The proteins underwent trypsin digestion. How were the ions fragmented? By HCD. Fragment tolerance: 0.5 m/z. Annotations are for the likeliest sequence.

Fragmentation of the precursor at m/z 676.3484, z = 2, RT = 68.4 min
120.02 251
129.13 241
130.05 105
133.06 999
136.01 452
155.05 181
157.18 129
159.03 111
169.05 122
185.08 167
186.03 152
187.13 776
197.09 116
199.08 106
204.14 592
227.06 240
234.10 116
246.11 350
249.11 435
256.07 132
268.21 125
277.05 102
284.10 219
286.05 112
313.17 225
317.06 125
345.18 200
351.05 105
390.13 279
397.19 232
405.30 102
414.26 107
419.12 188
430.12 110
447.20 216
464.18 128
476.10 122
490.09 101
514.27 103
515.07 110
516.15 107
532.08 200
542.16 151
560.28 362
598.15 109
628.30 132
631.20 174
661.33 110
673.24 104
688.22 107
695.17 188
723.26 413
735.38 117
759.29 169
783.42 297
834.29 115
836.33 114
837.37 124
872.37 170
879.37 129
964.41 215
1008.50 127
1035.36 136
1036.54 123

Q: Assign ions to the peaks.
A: {"y1 +N": 133.06, "y2 +A": 204.14, "b2 +YL": 277.05, "b5 +GPE": 560.28, "b6 +Y": 723.26, "b7 +L": 836.33, "b8 +Q": 964.41, "a2": 249.11}

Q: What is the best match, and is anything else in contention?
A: YLGPEYLQAIAN
How sure: 0.99

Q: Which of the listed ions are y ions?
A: y1 and y2.